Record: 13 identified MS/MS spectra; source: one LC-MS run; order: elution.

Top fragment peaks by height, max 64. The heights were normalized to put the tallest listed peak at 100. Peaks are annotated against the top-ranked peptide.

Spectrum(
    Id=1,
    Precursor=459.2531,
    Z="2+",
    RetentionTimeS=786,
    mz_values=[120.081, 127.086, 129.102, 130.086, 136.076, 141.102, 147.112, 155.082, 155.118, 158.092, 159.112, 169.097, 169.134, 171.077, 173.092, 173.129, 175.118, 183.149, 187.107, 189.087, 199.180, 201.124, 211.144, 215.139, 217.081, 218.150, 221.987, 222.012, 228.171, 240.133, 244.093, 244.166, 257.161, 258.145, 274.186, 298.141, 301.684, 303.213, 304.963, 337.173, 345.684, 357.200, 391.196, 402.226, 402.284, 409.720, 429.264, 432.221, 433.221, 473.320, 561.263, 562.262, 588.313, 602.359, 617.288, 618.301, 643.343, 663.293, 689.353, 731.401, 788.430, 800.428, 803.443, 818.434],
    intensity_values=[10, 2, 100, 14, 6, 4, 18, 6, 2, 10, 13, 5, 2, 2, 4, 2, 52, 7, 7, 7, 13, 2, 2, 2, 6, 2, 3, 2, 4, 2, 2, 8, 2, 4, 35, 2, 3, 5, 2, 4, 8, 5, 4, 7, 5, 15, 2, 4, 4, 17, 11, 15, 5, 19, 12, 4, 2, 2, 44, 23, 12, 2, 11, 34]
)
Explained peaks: 175.118 = y1, 818.434 = y7, 731.401 = y6, 602.359 = y5, 473.320 = y4, 409.720 = y7 2+, 159.112 = a2, 158.092 = y1-NH3, 187.107 = b2, 402.284 = y3, 303.213 = y2, 357.200 = y6-H2O 2+, 169.097 = b2-H2O, 301.684 = y5 2+, 800.428 = y7-H2O, 298.141 = b3-H2O
Candidate peptides:
1) VSEEAVKR | very strong, 99%
Formula: C38H68N12O14; Calculated mass: 916.4978 Da; Precursor error: -6.7 ppm; Protein match: Protein phosphatase 1B (Ppm1b, P36993); Precursor neutral mass: 916.492 Da

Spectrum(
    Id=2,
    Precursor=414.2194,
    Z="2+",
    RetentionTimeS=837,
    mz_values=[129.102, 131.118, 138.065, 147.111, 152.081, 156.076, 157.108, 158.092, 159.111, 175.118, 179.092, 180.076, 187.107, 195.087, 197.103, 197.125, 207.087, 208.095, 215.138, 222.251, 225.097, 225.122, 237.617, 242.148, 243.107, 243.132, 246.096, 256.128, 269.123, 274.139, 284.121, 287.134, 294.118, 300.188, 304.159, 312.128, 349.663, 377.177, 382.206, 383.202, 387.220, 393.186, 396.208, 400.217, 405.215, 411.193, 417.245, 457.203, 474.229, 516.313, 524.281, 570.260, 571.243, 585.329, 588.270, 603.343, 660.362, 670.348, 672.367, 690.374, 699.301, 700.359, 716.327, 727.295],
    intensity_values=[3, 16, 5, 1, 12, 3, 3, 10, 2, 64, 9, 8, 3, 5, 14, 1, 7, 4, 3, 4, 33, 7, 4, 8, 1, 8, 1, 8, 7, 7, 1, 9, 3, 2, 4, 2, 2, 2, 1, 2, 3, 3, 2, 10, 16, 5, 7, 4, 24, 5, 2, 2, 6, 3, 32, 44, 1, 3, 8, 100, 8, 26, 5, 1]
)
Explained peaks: 690.374 = y6, 175.118 = y1, 603.343 = y5, 225.097 = b2, 405.215 = parent-H2O 2+, 197.103 = a2, 158.092 = y1-NH3, 400.217 = y3-NH3, 287.134 = y2-NH3, 256.128 = int(SSV-H2O), 243.132 = int(LE), 672.367 = y6-H2O, 274.139 = int(SSV), 207.087 = b2-H2O, 417.245 = y3, 225.122 = int(LE-H2O), 411.193 = b4, 516.313 = y4, 304.159 = y2, 187.107 = int(SV), 585.329 = y5-H2O, 387.220 = int(SSVL), 215.138 = int(LE-CO), 393.186 = b4-H2O, 294.118 = b3-H2O, 157.108 = y1-H2O, 300.188 = int(SVL), 524.281 = b5, 159.111 = int(SV-CO), 383.202 = a4, 312.128 = b3
Candidate peptides:
1) HSSVLER | very strong, 99%
Formula: C34H58N12O12; Calculated mass: 826.4297 Da; Precursor error: -6.6 ppm; Protein match: Nucleoprotein TPR (Tpr, F6ZDS4); Precursor neutral mass: 826.424 Da

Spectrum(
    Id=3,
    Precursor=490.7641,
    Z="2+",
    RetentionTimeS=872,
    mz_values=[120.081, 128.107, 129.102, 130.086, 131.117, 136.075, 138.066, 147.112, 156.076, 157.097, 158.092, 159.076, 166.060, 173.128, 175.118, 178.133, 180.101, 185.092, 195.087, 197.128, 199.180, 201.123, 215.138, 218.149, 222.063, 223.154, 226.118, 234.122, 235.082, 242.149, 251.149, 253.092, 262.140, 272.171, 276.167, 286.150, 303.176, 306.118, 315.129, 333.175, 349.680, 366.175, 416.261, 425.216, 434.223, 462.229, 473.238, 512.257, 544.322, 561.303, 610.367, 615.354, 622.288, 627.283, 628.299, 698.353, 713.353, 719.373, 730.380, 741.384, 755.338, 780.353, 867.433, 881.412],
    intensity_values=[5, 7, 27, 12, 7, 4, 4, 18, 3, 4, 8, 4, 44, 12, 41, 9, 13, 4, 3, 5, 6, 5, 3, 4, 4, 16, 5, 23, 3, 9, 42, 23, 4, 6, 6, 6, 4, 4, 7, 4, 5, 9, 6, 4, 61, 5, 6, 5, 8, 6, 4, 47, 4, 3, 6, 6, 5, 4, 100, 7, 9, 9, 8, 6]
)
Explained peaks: 730.380 = y6, 434.223 = y7 2+, 615.354 = y5, 251.149 = b2, 175.118 = y1, 253.092 = int(HD), 223.154 = a2, 242.149 = int(QL), 366.175 = b3, 544.322 = y4, 867.433 = y7, 158.092 = y1-NH3, 315.129 = int(DAQ), 416.261 = y3, 286.150 = y2-NH3, 713.353 = y6-NH3, 425.216 = y7-H2O 2+, 303.176 = y2
Candidate peptides:
1) IHDAQLQR | very strong, 99%
Formula: C41H69N15O13; Calculated mass: 979.5199 Da; Precursor error: -6.4 ppm; Protein match: Aspartate--tRNA ligase, mitochondrial (Dars2, Q8BIP0); Precursor neutral mass: 979.514 Da

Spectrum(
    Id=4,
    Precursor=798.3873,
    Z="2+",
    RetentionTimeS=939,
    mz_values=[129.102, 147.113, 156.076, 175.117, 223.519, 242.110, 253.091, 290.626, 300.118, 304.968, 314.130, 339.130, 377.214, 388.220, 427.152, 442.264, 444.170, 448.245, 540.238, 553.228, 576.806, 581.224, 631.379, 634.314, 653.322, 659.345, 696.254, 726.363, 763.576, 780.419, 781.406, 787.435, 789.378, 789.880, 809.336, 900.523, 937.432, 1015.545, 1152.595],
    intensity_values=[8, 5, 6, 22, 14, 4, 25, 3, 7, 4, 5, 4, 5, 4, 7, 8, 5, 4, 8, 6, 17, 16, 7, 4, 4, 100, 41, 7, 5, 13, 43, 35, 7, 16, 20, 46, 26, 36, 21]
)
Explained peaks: 659.345 = y6, 900.523 = y8, 696.254 = b7, 1015.545 = y9, 787.435 = y7, 937.432 = b9, 253.091 = int(DH), 175.117 = y1, 1152.595 = y10, 809.336 = b8, 576.806 = y10 2+, 789.880 = parent-NH3 2+, 581.224 = b6, 726.363 = y13 2+, 300.118 = int(PSD), 789.378 = parent-H2O 2+, 377.214 = y3, 444.170 = b5, 634.314 = y11 2+, 448.245 = y4, 242.110 = b3
Candidate peptides:
1) SGPSDHDLKPNATTR | very strong, 99%
Formula: C65H106N22O25; Calculated mass: 1594.7699 Da; Precursor error: -6.2 ppm; Protein match: Phosphatidylinositol 3-kinase catalytic subunit type 3 (Pik3c3, Q6PF93); Precursor neutral mass: 1594.760 Da

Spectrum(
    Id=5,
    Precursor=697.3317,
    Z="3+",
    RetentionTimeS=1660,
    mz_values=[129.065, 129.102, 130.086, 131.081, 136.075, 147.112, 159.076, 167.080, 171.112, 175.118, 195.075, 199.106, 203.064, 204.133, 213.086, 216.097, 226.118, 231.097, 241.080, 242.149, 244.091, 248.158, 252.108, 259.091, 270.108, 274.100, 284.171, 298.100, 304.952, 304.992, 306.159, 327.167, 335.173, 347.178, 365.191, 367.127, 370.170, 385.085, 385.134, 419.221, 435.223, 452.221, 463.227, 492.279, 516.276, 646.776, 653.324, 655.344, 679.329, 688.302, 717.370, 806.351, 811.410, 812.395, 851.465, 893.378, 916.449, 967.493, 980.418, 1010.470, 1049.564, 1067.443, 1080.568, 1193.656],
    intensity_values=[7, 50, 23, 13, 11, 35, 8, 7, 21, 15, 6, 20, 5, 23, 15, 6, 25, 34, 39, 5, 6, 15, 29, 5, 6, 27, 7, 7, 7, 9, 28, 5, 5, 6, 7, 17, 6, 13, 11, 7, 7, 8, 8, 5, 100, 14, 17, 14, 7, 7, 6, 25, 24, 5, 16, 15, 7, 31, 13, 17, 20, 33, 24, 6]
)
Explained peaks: 516.276 = y5, 129.102 = y1-H2O, 241.080 = b2-H2O, 147.112 = y1, 231.097 = a2, 967.493 = y10, 252.108 = int(GGH), 274.100 = int(EGS), 811.410 = y8, 1080.568 = y11, 130.086 = y1-NH3, 653.324 = y6, 248.158 = y2, 385.134 = b4-H2O, 365.191 = int(GGHL), 916.449 = y19 2+, 298.100 = b3-H2O, 419.221 = y4, 1193.656 = y12, 370.170 = int(PGNT), 259.091 = b2, 327.167 = y6 2+
Candidate peptides:
1) EEGSQDGGHLLGVSAHPGNTK | very strong, 99%
Formula: C86H136N28O33; Calculated mass: 2088.9825 Da; Precursor error: -4.4 ppm; Protein match: Mitochondrial nucleoid-associated protein 1 (Mtnap1, Q6PIX9); Precursor neutral mass: 2088.973 Da
Another precursor seems to contribute: TPQSSSPMDQMGK, charge 2, m/z 697.30; its peaks: 199.106 = b2, 204.133 = y2, 335.173 = y3, 463.227 = y4, 806.351 = y7, 893.378 = y8, 980.418 = y9, 1067.443 = y10

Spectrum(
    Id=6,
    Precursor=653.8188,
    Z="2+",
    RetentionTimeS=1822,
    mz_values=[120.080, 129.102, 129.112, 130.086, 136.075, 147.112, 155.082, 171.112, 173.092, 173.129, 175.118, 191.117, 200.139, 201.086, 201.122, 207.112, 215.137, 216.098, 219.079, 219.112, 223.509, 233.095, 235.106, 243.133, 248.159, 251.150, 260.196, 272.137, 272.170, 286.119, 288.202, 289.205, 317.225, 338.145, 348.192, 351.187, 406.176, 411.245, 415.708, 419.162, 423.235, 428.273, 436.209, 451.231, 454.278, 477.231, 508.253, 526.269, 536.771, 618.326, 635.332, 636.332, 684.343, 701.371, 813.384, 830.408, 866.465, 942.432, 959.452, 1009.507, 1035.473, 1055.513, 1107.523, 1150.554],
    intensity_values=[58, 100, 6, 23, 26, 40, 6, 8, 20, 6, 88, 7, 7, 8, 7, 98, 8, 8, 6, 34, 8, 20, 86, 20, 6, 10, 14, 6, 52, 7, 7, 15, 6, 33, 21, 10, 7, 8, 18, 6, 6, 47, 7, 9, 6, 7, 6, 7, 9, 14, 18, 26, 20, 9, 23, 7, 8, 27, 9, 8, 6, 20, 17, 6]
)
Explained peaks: 207.112 = a2, 175.118 = y1, 235.106 = b2, 120.080 = imm. F, 272.170 = y2, 428.273 = y3, 942.432 = y8-NH3, 813.384 = y7-NH3, 348.192 = b3, 243.133 = int(LE), 684.343 = y6-NH3, 1055.513 = y9-NH3, 415.708 = y7 2+, 351.187 = y6 2+, 536.771 = y9 2+, 701.371 = y6, 959.452 = y8, 411.245 = y3-NH3, 215.137 = int(LE-CO), 830.408 = y7, 526.269 = y4-NH3, 477.231 = b4, 129.112 = imm. R, 1035.473 = b9
Candidate peptides:
1) SFLEEGTDRPR | very strong, 99%
Formula: C55H87N17O20; Calculated mass: 1305.6313 Da; Precursor error: -6.3 ppm; Protein match: tRNA (adenine(37)-N6)-methyltransferase (Trmo, Q562D6); Precursor neutral mass: 1305.623 Da

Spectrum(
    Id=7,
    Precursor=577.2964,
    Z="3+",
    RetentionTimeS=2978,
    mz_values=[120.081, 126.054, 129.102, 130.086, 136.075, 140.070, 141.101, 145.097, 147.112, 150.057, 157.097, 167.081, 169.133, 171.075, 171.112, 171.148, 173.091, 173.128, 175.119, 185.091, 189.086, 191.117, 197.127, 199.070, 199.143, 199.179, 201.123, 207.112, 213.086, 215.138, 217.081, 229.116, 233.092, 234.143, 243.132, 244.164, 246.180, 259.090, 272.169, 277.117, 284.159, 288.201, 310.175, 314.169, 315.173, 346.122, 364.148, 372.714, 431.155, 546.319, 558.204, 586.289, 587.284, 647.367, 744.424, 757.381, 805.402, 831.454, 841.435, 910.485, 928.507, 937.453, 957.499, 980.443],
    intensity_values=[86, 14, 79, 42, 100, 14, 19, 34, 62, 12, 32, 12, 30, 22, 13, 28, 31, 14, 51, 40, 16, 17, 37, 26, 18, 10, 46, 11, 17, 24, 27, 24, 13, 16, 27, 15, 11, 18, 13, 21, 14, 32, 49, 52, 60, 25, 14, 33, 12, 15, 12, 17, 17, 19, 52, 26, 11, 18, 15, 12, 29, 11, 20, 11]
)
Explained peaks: 129.102 = y1-H2O, 147.112 = y1, 744.424 = y7, 130.086 = y1-NH3, 372.714 = y7 2+, 928.507 = y9, 647.367 = y6, 831.454 = y8, 213.086 = b2-H2O, 546.319 = y5, 910.485 = y9-H2O, 558.204 = b5-H2O, 246.180 = y2
Candidate peptides:
1) ETSEELLPSPTATQVK | strong, 90%
Formula: C74H124N18O29; Calculated mass: 1728.8782 Da; Precursor error: -6.2 ppm; Protein match: NADH dehydrogenase [ubiquinone] 1 alpha subcomplex assembly factor 2 (Ndufaf2, Q59J78); Precursor neutral mass: 1728.867 Da

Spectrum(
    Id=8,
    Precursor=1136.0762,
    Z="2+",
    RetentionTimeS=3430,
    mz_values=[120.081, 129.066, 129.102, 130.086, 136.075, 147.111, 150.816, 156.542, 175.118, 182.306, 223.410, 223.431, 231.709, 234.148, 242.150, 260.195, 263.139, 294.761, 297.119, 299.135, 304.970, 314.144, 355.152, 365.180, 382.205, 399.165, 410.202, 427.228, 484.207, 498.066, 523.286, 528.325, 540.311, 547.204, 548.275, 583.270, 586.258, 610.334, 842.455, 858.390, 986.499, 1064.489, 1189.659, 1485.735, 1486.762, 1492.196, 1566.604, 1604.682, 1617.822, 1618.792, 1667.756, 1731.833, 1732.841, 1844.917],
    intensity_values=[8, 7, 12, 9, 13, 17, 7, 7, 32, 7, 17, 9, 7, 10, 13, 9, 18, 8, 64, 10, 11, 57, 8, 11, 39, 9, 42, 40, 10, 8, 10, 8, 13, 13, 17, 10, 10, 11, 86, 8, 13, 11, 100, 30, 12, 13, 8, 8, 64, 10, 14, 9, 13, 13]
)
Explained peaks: 1189.659 = y10, 842.455 = y7, 1617.822 = y14, 297.119 = b3-NH3, 314.144 = b3, 410.202 = b4-NH3, 427.228 = b4, 147.111 = y1, 242.150 = int(QI), 540.311 = b5, 1732.841 = y15 isotope, 1844.917 = y16, 129.102 = y1-H2O, 1064.489 = b10-H2O, 583.270 = int(PQEEV), 299.135 = int(NPS), 523.286 = b5-NH3, 260.195 = y2, 1731.833 = y15, 130.086 = y1-NH3
Candidate peptides:
1) QGQIINPSEDPHLPQEEVLK | strong, 90%
Formula: C99H159N27O34; Calculated mass: 2270.1543 Da; Precursor error: -7.2 ppm; Protein match: 2-oxoisovalerate dehydrogenase subunit alpha, mitochondrial (Bckdha, P50136); Precursor neutral mass: 2270.138 Da

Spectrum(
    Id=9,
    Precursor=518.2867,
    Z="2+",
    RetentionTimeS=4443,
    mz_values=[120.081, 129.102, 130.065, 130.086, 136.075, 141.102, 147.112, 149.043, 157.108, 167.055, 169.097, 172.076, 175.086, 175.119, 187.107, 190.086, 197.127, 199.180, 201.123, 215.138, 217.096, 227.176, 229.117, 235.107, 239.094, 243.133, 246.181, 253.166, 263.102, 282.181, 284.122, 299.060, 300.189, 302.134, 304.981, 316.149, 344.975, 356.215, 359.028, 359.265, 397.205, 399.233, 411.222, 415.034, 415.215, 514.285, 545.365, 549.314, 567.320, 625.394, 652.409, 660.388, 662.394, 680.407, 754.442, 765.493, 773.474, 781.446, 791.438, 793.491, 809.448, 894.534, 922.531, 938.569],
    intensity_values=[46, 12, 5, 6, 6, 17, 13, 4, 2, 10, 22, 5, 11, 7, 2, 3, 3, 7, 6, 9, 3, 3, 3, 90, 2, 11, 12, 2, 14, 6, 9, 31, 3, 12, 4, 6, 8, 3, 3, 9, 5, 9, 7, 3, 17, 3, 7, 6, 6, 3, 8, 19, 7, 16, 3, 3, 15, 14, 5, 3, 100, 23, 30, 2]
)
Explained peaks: 235.107 = a2, 120.081 = imm. F, 660.388 = y6, 415.215 = int(IDSV), 773.474 = y7, 263.102 = b2, 147.112 = y1, 302.134 = int(DSV), 129.102 = y1-H2O, 246.181 = y2, 359.265 = y3, 284.122 = int(DSV-H2O), 545.365 = y5, 130.086 = y1-NH3, 282.181 = int(SVL-H2O), 316.149 = int(IDS), 300.189 = int(SVL)
Candidate peptides:
1) DFIDSVLVK | very strong, 99%
Formula: C48H78N10O15; Calculated mass: 1034.5648 Da; Precursor error: -5.8 ppm; Protein match: TOM1-like protein 2 (Tom1l2, Q5SRX1); Precursor neutral mass: 1034.559 Da

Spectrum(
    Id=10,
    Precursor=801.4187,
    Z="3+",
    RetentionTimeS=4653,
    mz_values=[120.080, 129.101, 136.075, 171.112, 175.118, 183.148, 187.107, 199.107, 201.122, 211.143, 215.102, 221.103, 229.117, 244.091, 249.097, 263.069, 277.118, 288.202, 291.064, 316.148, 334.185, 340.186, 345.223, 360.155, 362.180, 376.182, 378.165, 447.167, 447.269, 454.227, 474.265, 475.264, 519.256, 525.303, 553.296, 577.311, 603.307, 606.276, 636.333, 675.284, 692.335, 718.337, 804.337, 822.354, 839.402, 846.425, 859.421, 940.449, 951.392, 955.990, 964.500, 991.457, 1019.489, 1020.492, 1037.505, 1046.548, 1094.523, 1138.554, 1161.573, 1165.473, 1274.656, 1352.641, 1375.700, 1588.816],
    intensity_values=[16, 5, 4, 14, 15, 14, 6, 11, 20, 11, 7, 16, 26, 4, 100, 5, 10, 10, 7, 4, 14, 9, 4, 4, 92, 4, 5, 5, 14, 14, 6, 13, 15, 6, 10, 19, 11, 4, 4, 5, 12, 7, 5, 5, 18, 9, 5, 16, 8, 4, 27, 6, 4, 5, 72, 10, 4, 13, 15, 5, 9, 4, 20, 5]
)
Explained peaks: 249.097 = b2, 362.180 = b3, 964.500 = y17 2+, 229.117 = int(ID), 1375.700 = y12, 201.122 = int(VT), 221.103 = a2, 1161.573 = y10, 175.118 = y1, 447.269 = a4, 183.148 = int(IP-CO), 334.185 = a3, 454.227 = int(PLEN), 475.264 = b4, 603.307 = y5, 211.143 = int(IP), 288.202 = y2, 553.296 = int(PLENV), 1046.548 = y9, 1274.656 = y11, 340.186 = int(PLE), 846.425 = y7, 718.337 = y6, 474.265 = y4, 1588.816 = y14, 859.421 = y15 2+, 316.148 = int(IDS), 244.091 = int(EN), 955.990 = b17-H2O 2+
Candidate peptides:
1) [Gln->pyro-Glu]-QHIIPLENVTIDSIKDEGELR | very strong, 99%
Formula: C105H172N28O36; Calculated mass: 2401.2489 Da; Precursor error: -6.1 ppm; Protein match: Pleckstrin homology domain-containing family F member 2 (Plekhf2, Q91WB4); Precursor neutral mass: 2401.234 Da

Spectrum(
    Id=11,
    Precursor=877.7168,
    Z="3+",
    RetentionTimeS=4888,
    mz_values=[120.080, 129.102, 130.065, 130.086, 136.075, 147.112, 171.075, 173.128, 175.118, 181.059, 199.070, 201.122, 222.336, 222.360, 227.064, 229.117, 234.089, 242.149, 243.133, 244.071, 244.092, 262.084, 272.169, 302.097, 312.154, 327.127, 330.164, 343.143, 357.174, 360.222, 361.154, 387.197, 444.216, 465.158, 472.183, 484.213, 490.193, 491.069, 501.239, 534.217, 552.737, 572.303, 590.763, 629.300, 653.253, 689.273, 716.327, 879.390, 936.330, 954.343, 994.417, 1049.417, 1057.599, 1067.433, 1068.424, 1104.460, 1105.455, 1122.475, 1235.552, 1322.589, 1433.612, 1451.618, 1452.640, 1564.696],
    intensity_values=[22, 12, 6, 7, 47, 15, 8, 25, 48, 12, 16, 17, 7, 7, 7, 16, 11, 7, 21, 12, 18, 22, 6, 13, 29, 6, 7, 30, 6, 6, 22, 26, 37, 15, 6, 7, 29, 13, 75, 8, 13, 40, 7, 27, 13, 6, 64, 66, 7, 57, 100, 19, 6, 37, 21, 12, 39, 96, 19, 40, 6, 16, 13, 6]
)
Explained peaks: 994.417 = y9, 1122.475 = y10, 501.239 = y5, 879.390 = y8, 716.327 = y7, 954.343 = b8, 175.118 = y1, 136.075 = imm. Y, 1322.589 = y12, 1105.455 = y10-NH3, 444.216 = y4, 1067.433 = b9, 343.143 = b3-H2O, 490.193 = b4, 312.154 = int(TVE-H2O), 629.300 = y6, 387.197 = y3, 173.128 = int(TV-CO), 262.084 = b2, 361.154 = b3, 243.133 = int(LE), 1235.552 = y11, 1049.417 = b9-H2O, 244.092 = int(QD), 201.122 = int(TV), 229.117 = int(VE), 1451.618 = y13, 465.158 = int(YGED), 653.253 = b5, 552.737 = y10-H2O 2+, 302.097 = int(GED), 1104.460 = y10-H2O, 244.071 = b2-H2O, 234.089 = a2, 936.330 = b8-H2O, 330.164 = int(TVE), 242.149 = int(IQ), 484.213 = y5-NH3, 357.174 = int(IQD), 327.127 = int(GGPD), 1433.612 = y13-H2O, 472.183 = b4-H2O, 1564.696 = y14
Candidate peptides:
1) C[Carbamidomethyl]TVEYGEDLLESIQDYSQGGPDR | very strong, 99%
Formula: C110H167N29O44S; Calculated mass: 2630.1442 Da; Precursor error: -6.0 ppm; Protein match: DNA (cytosine-5)-methyltransferase 1 (Dnmt1, P13864); Precursor neutral mass: 2630.129 Da

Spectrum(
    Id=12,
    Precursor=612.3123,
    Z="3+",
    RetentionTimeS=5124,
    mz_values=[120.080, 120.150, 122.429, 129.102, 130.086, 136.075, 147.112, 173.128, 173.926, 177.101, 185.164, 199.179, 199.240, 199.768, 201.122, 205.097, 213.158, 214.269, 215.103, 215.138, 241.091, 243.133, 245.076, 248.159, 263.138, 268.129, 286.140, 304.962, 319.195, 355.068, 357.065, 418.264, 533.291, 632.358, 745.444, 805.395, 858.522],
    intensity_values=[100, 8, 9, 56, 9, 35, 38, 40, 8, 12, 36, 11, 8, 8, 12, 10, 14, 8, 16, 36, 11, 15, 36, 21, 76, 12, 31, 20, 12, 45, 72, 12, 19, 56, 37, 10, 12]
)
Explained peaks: 120.080 = imm. F, 129.102 = y1-H2O, 632.358 = y6, 147.112 = y1, 745.444 = y7, 185.164 = a2, 286.140 = int(DVA), 248.159 = y2, 533.291 = y5, 213.158 = b2, 319.195 = y3, 201.122 = y4-NH3 2+, 858.522 = y8, 418.264 = y4, 130.086 = y1-NH3
Candidate peptides:
1) VLEDEFDELIVDVATK | very strong, 99%
Formula: C82H131N17O30; Calculated mass: 1833.9248 Da; Precursor error: -5.3 ppm; Protein match: Kinetochore-associated protein NSL1 homolog (Nsl1, Q8K305); Precursor neutral mass: 1833.915 Da

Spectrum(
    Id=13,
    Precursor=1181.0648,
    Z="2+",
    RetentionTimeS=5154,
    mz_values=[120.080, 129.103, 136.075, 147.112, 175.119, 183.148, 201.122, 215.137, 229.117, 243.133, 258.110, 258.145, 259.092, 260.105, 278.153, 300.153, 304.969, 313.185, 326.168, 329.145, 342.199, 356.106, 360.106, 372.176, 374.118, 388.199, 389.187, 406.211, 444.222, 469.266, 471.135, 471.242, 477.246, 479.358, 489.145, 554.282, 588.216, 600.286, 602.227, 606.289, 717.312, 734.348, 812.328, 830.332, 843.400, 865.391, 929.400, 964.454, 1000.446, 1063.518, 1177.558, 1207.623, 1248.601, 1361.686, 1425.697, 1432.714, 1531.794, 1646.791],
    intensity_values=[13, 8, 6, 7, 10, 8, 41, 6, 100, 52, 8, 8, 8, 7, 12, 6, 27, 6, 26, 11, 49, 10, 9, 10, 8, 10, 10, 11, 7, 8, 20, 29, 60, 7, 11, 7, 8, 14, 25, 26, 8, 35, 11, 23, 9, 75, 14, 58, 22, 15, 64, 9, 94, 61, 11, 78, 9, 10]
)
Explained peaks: 229.117 = b2, 1248.601 = y11, 1432.714 = y13, 865.391 = y7, 1177.558 = y10, 1361.686 = y12, 477.246 = y4, 964.454 = y8, 243.133 = int(LE), 342.199 = b3, 201.122 = a2, 734.348 = y6, 471.242 = b4, 606.289 = y5, 830.332 = b7, 1000.446 = b9, 1063.518 = y9, 929.400 = b8, 600.286 = b5, 278.153 = y2, 489.145 = int(EEDD), 812.328 = b7-H2O, 329.145 = int(QEA), 406.211 = y3, 389.187 = y3-NH3, 372.176 = int(LEE), 1646.791 = y15, 388.199 = y3-H2O, 356.106 = int(EED-H2O), 1531.794 = y14, 374.118 = int(EED), 129.103 = y1-H2O, 717.312 = y6-NH3, 259.092 = int(EE), 147.112 = y1, 444.222 = int(NVVM), 260.105 = int(MQ), 313.185 = int(NVV), 215.137 = int(LE-CO)
Candidate peptides:
1) DLLEEDDVALANVVMQEAQMK | very strong, 99%
Formula: C99H165N25O37S2; Calculated mass: 2360.1240 Da; Precursor error: -3.8 ppm; Protein match: Condensin-2 complex subunit D3 (Ncapd3, Q6ZQK0); Precursor neutral mass: 2360.115 Da

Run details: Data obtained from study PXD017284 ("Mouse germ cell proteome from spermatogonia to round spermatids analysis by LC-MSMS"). The sample comes from Mus musculus. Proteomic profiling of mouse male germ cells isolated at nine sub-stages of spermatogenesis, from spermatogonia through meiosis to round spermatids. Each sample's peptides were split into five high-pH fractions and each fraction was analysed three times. Lysis in urea/thiourea/SDS buffer, DTT reduction, IAM alkylation, trypsin digestion; high-pH reversed-phase fractionation into five fractions; Ultimate 3000 nanoLC with Q Exactive HF data-dependent MS/MS. Experimental condition: material: male germ cells; fraction: fraction 1. The enzyme used for digestion was trypsin. Instrument: Q Exactive HF, HCD.